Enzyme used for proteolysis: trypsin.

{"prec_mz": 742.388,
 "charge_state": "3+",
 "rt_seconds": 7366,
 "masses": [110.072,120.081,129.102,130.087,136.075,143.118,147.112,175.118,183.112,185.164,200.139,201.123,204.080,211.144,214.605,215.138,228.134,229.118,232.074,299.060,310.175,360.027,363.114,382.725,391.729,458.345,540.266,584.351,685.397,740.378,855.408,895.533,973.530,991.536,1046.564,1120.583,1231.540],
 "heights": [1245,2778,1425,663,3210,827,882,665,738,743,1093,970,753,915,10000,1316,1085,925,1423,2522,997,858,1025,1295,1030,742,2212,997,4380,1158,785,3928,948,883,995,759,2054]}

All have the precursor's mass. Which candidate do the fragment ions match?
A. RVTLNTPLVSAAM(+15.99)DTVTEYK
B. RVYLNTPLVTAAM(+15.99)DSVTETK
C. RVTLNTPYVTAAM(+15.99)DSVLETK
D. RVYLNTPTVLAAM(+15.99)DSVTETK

A, namely RVTLNTPLVSAAM(+15.99)DTVTEYK.

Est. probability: 0.99
Fragment matches: {"147.112": "y1", "310.175": "y2", "540.266": "y4", "740.378": "y6", "855.408": "y7", "1231.540": "y11", "584.351": "b5", "685.397": "b6", "391.729": "b7^2+", "895.533": "b8", "129.102": "y1-18", "130.087": "y1-17", "120.081": "b2-17^2+", "382.725": "b7-18^2+", "183.112": "internal-VT-18", "200.139": "internal-LN-28", "201.123": "internal-VT", "211.144": "internal-PL", "215.138": "internal-TL", "228.134": "internal-LN", "136.075": "imm Y"}